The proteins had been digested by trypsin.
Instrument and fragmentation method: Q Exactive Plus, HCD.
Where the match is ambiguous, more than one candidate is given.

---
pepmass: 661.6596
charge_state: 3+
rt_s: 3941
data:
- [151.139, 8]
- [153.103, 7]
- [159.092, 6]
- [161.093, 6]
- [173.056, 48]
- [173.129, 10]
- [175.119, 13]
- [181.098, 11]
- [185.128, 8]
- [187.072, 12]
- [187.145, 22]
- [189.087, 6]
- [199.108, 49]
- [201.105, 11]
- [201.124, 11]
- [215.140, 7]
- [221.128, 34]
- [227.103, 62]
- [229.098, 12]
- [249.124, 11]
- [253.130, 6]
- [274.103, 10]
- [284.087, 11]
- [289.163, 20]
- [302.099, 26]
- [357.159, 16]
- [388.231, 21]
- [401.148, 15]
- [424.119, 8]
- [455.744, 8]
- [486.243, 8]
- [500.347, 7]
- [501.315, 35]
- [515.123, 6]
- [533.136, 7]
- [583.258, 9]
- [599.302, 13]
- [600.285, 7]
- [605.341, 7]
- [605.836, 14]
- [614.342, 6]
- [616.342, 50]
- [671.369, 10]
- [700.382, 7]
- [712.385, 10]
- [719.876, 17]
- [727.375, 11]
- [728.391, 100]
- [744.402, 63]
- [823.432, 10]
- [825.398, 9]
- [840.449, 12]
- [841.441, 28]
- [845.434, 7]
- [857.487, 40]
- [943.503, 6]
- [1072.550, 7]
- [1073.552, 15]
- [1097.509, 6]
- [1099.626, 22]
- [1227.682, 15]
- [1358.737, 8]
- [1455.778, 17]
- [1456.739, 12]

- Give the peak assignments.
  - y1, 175.119
- y2, 289.163
- y3, 388.231
- y4, 501.315
- y5, 616.342
- y6, 744.402
- y7, 857.487
- y8, 1099.626
- y9, 1227.682
- y9²⁺, 614.342
- y11, 1455.778
- y11²⁺, 728.391
- y13²⁺, 841.441
- b2, 173.056
- b3, 302.099
- y6-NH3, 727.375
- y9-H2O²⁺, 605.341
- y9-NH3²⁺, 605.836
- y11-NH3²⁺, 719.876
- b3-H2O, 284.087
- a3, 274.103
- int(GE), 187.072
- int(EP-CO), 199.108
- int(EP), 227.103
- int(PMQ), 357.159
- int(PEPMQ), 583.258
- int(PMQK(gg)), 599.302
- int(PMQK(gg)L), 712.385
- int(PEPMQK(gg)), 825.398

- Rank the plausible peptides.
  DGEPEPMQK(gg)LQDLVNR
Confidence in the match: almost certain, 99%

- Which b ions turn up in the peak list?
  b2 and b3.